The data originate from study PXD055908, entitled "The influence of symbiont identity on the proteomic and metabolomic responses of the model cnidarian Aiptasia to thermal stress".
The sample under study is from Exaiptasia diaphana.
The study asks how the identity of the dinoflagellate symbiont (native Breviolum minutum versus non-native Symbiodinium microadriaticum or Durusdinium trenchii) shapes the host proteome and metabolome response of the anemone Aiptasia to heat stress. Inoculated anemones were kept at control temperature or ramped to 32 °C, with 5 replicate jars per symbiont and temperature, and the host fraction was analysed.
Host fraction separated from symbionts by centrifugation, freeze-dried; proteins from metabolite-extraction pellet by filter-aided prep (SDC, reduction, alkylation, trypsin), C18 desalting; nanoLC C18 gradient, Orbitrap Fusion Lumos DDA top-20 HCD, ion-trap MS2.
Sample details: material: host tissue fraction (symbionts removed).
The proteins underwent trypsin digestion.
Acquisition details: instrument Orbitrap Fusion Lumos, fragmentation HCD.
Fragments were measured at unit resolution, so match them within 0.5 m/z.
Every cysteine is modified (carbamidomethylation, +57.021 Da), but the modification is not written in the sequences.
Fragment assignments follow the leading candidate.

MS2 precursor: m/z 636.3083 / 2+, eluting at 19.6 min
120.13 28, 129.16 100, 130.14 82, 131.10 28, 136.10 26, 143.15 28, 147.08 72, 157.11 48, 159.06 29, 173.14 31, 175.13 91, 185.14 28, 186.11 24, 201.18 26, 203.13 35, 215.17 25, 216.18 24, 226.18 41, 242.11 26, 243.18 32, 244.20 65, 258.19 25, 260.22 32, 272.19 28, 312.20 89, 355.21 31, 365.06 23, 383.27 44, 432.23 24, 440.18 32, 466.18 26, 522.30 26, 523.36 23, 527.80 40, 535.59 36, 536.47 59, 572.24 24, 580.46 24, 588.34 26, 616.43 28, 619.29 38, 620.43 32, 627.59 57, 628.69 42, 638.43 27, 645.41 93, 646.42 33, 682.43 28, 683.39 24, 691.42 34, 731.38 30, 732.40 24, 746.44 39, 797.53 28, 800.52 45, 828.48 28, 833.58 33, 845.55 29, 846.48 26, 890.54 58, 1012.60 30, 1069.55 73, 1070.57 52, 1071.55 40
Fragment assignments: 129.16 = y1-H2O, 136.10 = Y immonium, 147.08 = y1, 175.13 = a2, 185.14 = b2-H2O, 203.13 = b2, 242.11 = b3-H2O or y2-H2O, 260.22 = y2 or b3, 535.59 = y11 2+, 572.24 = b7-H2O, 627.59 = p-H2O 2+, 682.43 = y6, 691.42 = b8, 797.53 = y7, 1012.60 = y10, 1069.55 = y11, 1070.57 = y11 M+1
ID: TTGGGTDTSYALK
Probability correct: 0.99
Also possible: none close
Mods: none; Chemical formula: C53H86N14O22; Monoisotopic mass: 1270.6041 Da; Share of listed intensity explained: 31%; Bond coverage: 6 of 12; Observed mass: 1270.602 Da; Order taken from the database: G4-T6, S9-L12